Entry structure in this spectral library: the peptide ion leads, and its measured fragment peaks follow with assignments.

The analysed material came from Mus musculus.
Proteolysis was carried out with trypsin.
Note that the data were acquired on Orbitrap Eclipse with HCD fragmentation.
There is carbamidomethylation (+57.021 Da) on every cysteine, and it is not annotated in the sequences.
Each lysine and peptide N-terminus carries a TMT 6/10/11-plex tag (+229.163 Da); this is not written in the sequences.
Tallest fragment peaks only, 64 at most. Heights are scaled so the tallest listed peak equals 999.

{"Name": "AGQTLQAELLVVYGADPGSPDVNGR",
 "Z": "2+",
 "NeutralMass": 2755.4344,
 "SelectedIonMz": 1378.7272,
 "ions": [[155.08,34,"PG internal"],[158.09,68,"y1-NH3"],[172.11,30],[175.12,108,"y1"],[181.57,129],[181.58,67],[185.09,37,"SP internal"],[186.15,29],[188.16,42],[213.09,140,"DP internal"],[215.11,36,"y2-NH3"],[230.17,411,"intact tag"],[232.14,55,"y2"],[242.11,71,"PGS internal"],[269.12,38],[273.21,101,"a1"],[282.11,32,"SPD-H2O internal"],[300.12,54,"SPD internal"],[301.21,174,"b1"],[312.13,45],[312.16,69,"PDV internal"],[329.16,96,"y3-NH3"],[330.23,30,"a2"],[346.18,63,"y3"],[358.23,140,"b2"],[375.26,59],[408.19,45],[426.20,48,"PDVN internal"],[436.18,60],[445.25,465,"y4"],[454.19,110,"PGSPD internal"],[458.29,158,"a3"],[483.22,30,"PDVNG internal"],[486.29,298,"b3"],[525.27,35],[543.25,43,"y5-NH3"],[543.31,62],[553.26,38,"PGSPDV internal"],[559.34,159,"a4"],[569.32,47,"b4-H2O"],[587.33,278,"b4"],[597.30,29],[640.30,62,"y6-NH3"],[657.33,99,"y6"],[672.42,118,"a5"],[682.41,28,"b5-H2O"],[700.42,164,"b5"],[717.45,70],[744.36,30,"y7"],[800.48,66,"a6"],[828.48,261,"b6"],[838.40,29],[868.43,41],[880.43,62,"y9-H2O"],[881.41,104,"y9-NH3"],[898.44,999,"y9"],[899.51,126,"b7"],[1000.56,57,"a8"],[1011.53,31,"b8-NH3"],[1028.56,257,"b8"],[1113.64,28,"a9"],[1141.64,116,"b9"],[1254.72,80,"b10"],[1354.79,27]]}
How sure: secure, 99%

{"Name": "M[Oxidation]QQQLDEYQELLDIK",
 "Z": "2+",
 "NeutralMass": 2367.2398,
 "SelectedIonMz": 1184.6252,
 "ions": [[110.07,36],[120.08,31],[136.08,94,"imm Y"],[146.09,22],[173.15,54],[175.12,45],[175.16,27],[176.16,53],[181.57,123],[186.15,74],[188.16,98],[212.10,28],[230.17,999,"intact tag"],[240.10,61],[241.08,22],[245.08,59],[248.18,72],[257.12,41],[258.11,53],[272.17,32],[273.21,30],[285.21,113],[287.19,41],[292.13,51],[313.21,170],[330.23,29],[331.25,24],[340.15,22],[368.16,38],[376.28,405,"y1"],[377.21,39,"b1"],[387.26,45],[403.16,22,"EYQ-H2O internal"],[408.14,23,"DEY internal"],[413.27,62],[421.17,22,"EYQ internal"],[441.27,189,"b2-CH4SO"],[446.27,29],[458.29,66],[489.36,508,"y2"],[505.26,23,"b2"],[541.33,97],[569.32,140,"b3-CH4SO"],[586.35,62],[604.39,119,"y3"],[633.32,22,"b3"],[669.39,83],[697.38,156,"b4-CH4SO"],[717.47,70,"y4"],[761.38,27,"b4"],[782.47,25],[810.47,65,"b5-CH4SO"],[830.55,33,"y5"],[908.47,27],[909.47,28],[925.49,183,"b6-CH4SO"],[1054.53,91,"b7-CH4SO"],[1153.63,23],[1190.60,31],[1217.60,28,"b8-CH4SO"],[1218.60,38,"b8-CH4SO M+1"],[1219.60,40,"b8-CH4SO M+2"],[1346.66,32],[1475.70,37]]}
How sure: secure, 99%

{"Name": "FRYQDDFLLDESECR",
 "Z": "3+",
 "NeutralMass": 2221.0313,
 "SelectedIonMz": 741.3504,
 "ions": [[110.07,372],[112.09,70,"imm R-NH3"],[115.09,79],[120.08,531,"imm F"],[133.04,105,"imm C(cam)"],[136.08,232,"imm Y"],[158.09,153,"y1-NH3"],[159.09,104],[175.12,433,"y1"],[217.08,79,"ES internal"],[229.12,72,"LD internal"],[230.17,679,"intact tag"],[245.08,69,"DE internal"],[248.18,137],[267.17,82,"b2^2"],[273.21,70],[291.22,77],[318.12,245,"y2-NH3"],[335.15,425,"y2"],[376.28,198],[377.24,82,"b1"],[379.24,75],[400.28,60],[434.26,154],[452.77,89],[459.27,63],[470.25,251,"b5^2"],[491.77,188],[499.34,60],[516.31,225,"b2-NH3"],[527.76,999,"b6^2"],[537.79,59],[551.22,216,"y4"],[582.36,128],[587.30,65],[601.30,156,"b7^2"],[616.33,111],[616.83,122],[643.84,86],[651.38,68],[657.84,164,"b8^2"],[662.26,94,"y5-H2O"],[679.38,178,"b3-NH3"],[680.27,402,"y5"],[687.36,108],[696.40,69,"b3"],[699.39,137],[768.44,81],[771.89,155,"b10^2"],[795.29,258,"y6"],[897.39,64],[908.38,258,"y7"],[922.46,76,"b5-NH3"],[939.49,85,"b5"],[990.47,73],[1021.46,124,"y8"],[1037.49,310,"b6-NH3"],[1054.51,295,"b6"],[1168.53,153,"y9"],[1201.58,79,"b7"],[1283.55,72,"y10"],[1286.67,72],[1289.58,61],[1290.58,62]]}
How sure: secure, 99%